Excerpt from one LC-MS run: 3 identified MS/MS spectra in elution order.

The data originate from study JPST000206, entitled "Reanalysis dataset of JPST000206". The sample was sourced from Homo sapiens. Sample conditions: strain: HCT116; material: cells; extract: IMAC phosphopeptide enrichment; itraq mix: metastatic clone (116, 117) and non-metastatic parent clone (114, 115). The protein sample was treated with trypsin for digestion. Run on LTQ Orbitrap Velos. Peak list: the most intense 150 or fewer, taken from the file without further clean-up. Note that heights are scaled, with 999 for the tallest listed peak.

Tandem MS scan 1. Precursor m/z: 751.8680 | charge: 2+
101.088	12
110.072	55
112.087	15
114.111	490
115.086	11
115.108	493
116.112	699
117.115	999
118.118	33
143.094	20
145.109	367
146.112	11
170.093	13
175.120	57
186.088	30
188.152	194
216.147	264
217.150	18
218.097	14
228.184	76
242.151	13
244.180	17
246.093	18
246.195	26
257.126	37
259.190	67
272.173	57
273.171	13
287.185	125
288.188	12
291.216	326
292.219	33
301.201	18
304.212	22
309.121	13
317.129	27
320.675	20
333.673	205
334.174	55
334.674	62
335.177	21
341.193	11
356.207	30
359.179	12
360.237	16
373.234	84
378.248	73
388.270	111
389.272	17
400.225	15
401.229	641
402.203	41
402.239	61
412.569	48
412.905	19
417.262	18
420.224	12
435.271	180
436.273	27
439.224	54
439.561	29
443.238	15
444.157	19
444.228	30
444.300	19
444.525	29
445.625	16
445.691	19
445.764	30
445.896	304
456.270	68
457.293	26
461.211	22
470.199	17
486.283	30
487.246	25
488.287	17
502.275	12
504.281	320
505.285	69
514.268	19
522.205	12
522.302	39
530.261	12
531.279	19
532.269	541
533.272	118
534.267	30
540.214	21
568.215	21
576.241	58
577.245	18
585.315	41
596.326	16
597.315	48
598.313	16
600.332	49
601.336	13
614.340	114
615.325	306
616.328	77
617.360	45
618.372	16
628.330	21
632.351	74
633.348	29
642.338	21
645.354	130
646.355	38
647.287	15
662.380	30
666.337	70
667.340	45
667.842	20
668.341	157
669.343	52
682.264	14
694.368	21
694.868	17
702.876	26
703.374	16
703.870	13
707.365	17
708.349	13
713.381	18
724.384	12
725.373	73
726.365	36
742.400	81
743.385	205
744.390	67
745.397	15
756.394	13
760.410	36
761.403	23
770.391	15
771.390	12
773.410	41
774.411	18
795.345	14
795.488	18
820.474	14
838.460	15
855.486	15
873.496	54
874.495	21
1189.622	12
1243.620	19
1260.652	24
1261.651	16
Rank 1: [iTRAQ4plex]-AANMLQQS[Phospho]GSK[iTRAQ4plex] (confidence 99%)
Assignments: reporter = 114.111, reporter = 115.108, reporter = 116.112, reporter = 117.115, reporter M+1 = 118.118, tag ion = 145.109, tag ion M+1 = 146.112, internal AN = 186.088, a1 = 188.152, b1 = 216.147, b1 M+1 = 217.150, internal NM-CO = 218.097, internal LQ = 242.151, internal NM = 246.093, internal QQ = 257.126, a2 = 259.190, b2 = 287.185, b2 M+1 = 288.188, y1 = 291.216, y1 M+1 = 292.219, internal ANM = 317.129, internal NML = 359.179, y2-H2O = 360.237, a3 = 373.234, y2 = 378.248, b3 = 401.229, y3-H2O = 417.262, y3 = 435.271, y3 M+1 = 436.273, b4 = 532.269, b4 M+1 = 533.272, a5 = 617.360, b5-NH3 = 628.330, y5-H3PO4 = 632.351, y5-H3PO4 M+1 = 633.348, b5 = 645.354, b5 M+1 = 646.355, p-H3PO4++ = 702.876, p-H3PO4++ M+1 = 703.374, p-H3PO4++ M+2 = 703.870, y6-H3PO4 = 760.410, b6 = 773.410, b6 M+1 = 774.411, y7-H3PO4 = 873.496, y7-H3PO4 M+1 = 874.495, y10-H3PO4 = 1189.622

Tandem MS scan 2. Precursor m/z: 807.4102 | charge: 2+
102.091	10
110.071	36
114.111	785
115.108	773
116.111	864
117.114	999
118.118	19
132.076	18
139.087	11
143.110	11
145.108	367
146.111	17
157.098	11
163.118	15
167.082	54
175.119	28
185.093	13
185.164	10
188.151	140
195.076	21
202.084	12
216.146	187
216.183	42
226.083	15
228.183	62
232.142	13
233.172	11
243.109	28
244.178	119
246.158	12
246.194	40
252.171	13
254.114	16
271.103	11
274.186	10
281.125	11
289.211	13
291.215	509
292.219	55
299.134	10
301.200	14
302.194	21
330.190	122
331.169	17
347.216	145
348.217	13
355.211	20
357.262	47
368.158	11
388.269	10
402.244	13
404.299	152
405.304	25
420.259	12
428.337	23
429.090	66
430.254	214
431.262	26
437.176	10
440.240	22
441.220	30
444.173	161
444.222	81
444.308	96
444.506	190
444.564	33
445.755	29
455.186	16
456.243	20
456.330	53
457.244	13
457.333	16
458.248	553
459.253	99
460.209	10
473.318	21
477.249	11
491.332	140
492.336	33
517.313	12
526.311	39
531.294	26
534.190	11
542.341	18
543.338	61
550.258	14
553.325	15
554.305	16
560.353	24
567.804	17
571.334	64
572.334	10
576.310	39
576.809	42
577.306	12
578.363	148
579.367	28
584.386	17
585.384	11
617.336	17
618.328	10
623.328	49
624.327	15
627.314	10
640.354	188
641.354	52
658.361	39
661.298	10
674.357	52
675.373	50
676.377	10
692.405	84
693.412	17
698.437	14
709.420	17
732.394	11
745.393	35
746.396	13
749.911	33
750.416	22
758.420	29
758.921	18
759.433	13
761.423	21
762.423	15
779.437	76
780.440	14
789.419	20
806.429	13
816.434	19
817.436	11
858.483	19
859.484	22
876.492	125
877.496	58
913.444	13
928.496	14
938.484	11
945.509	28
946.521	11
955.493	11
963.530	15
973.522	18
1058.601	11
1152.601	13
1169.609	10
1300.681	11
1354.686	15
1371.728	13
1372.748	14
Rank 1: [iTRAQ4plex]-ANQIS[Phospho]PSNSSLK[iTRAQ4plex] (confidence 99%)
Assignments: reporter = 114.111, reporter = 115.108, reporter = 116.111, reporter = 117.114, reporter M+1 = 118.118, tag ion = 145.108, tag ion M+1 = 146.111, internal PS-CO = 157.098, internal PS-H2O = 167.082, internal PS = 185.093, a1 = 188.151, internal SN = 202.084, b1 = 216.146, internal NQ = 243.109, y1-NH3 = 274.186, internal PSN-H2O = 281.125, y1 = 291.215, y1 M+1 = 292.219, internal PSN = 299.134, a2 = 302.194, b2 = 330.190, y2 = 404.299, y2 M+1 = 405.304, a3 = 430.254, b3-H2O = 440.240, b3-NH3 = 441.220, b3 = 458.248, b3 M+1 = 459.253, y3-H2O = 473.318, y3 = 491.332, y3 M+1 = 492.336, a4 = 543.338, b4-H2O = 553.325, b4-NH3 = 554.305, y4-H2O = 560.353, b4 = 571.334, b4 M+1 = 572.334, y4 = 578.363, y4 M+1 = 579.367, b5-H3PO4 = 640.354, b5-H3PO4 M+1 = 641.354, y5-NH3 = 675.373, y5-NH3 M+1 = 676.377, y5 = 692.405, y5 M+1 = 693.412, p-H3PO4++ = 758.420, p-H3PO4++ M+1 = 758.921, y6-H2O = 761.423, y6-H2O M+1 = 762.423, y6 = 779.437, y6 M+1 = 780.440, y7-H2O = 858.483, y7 = 876.492, y7 M+1 = 877.496, b8-H3PO4 = 938.484, y8-H3PO4 = 945.509, y8-H3PO4 M+1 = 946.521, y9-H3PO4 = 1058.601

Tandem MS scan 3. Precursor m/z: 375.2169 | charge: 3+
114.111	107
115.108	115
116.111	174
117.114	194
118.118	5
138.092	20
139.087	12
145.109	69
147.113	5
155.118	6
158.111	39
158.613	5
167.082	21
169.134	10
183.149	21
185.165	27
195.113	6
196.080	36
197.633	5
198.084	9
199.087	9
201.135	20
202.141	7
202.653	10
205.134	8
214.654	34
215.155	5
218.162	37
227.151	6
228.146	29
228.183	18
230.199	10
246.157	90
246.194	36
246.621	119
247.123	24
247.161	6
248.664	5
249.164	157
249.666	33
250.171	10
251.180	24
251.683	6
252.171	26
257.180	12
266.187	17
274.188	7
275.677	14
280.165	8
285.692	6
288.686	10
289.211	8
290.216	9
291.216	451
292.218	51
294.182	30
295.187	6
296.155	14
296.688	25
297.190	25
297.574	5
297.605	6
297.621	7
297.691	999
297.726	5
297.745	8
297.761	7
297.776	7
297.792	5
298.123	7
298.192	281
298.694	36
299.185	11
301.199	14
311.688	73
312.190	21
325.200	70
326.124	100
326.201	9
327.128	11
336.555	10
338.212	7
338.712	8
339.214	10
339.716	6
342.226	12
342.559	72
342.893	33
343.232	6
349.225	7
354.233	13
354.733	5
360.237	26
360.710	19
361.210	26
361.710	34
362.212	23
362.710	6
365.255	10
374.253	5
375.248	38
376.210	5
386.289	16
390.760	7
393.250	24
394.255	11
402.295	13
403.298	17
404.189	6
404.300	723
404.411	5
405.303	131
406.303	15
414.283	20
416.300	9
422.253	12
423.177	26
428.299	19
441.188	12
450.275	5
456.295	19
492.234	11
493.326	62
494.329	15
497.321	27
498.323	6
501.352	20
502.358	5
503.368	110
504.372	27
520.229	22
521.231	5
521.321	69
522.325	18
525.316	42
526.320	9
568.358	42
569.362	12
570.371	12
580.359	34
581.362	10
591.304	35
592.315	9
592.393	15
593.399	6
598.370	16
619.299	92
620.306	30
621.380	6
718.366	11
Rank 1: [iTRAQ4plex]-TPIS[Phospho]PLK[iTRAQ4plex] (confidence 95%)
Assignments: reporter = 114.111, reporter = 115.108, reporter = 116.111, reporter = 117.114, reporter M+1 = 118.118, tag ion = 145.109, y2++ = 202.653, a1 = 218.162, b1 = 246.157, y3++ = 251.180, y3++ M+1 = 251.683, y1-NH3 = 274.188, y4-H3PO4++ = 285.692, y1 = 291.216, y1 M+1 = 292.218, b2-H2O = 325.200, b2-H2O M+1 = 326.201, p-H3PO4+++ = 342.559, p-H3PO4+++ M+1 = 342.893, y2-H2O = 386.289, y6-H3PO4++ = 390.760, y2 = 404.300, y2 M+1 = 405.303, y2 M+2 = 406.303, a3 = 428.299, b3 = 456.295, y3 = 501.352, y3 M+1 = 502.358, b4-H3PO4 = 525.316, b4-H3PO4 M+1 = 526.320, y4-H3PO4 = 570.371